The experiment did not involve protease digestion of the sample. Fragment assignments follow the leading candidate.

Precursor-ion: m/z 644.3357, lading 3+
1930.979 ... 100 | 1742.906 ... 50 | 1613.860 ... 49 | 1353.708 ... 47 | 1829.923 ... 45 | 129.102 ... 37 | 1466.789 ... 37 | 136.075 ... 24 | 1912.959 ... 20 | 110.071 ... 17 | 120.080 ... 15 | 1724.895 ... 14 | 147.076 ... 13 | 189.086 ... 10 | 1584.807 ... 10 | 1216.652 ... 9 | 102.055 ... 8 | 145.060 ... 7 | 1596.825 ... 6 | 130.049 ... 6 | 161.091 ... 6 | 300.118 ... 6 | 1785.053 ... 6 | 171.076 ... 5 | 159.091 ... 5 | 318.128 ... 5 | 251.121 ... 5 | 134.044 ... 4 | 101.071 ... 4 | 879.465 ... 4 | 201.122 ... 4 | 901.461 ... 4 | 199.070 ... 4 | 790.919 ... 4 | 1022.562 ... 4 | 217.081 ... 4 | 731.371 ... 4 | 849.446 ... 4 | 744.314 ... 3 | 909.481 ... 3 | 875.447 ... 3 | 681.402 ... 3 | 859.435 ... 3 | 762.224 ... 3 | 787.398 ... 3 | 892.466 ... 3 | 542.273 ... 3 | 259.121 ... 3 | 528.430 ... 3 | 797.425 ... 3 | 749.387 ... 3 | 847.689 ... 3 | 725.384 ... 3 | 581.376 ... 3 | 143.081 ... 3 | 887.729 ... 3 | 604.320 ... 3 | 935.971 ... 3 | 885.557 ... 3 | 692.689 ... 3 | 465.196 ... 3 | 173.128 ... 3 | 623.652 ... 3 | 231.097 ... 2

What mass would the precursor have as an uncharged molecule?
1929.985 Da [(m/z − 1.00728) × 3].

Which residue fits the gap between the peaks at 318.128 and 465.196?
Observed 147.068, residue mass 147.068, matched to phenylalanine (F).

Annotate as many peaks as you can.
- immonium Q, 101.071
- immonium E, 102.055
- immonium H, 110.071
- immonium F, 120.080
- y1-NH3, 130.049
- y1, 147.076
- a2, 161.091
- b2-H2O, 171.076
- int TV-CO, 173.128
- b2, 189.086
- int SE-H2O, 199.070
- int TV, 201.122
- int SE, 217.081
- b3-H2O, 300.118
- b3, 318.128
- b4, 465.196
- y12-NH3(2+), 725.384
- y10, 1216.652
- y11, 1353.708
- y12, 1466.789
- b13, 1584.807
- y13-NH3, 1596.825
- y13, 1613.860
- y14-H2O, 1724.895
- y14, 1742.906
- y15, 1829.923
- precursor, 1930.979

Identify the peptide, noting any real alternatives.
TSEFIHDIDRELKTVQ
Assignment confidence: 99%

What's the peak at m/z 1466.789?
m/z 1466.789 is identified as y12, representing the last 12 residues (IHDIDRELKTVQ), charge 1+.

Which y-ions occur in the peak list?
y1, y10, y11, y12, y13, y14 and y15.

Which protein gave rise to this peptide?
Pigment epithelium-derived factor (SERPINF1, Q95121), residues 292 to 307.

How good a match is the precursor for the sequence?
m/z (calc) = 644.3338; error = +2.9 ppm.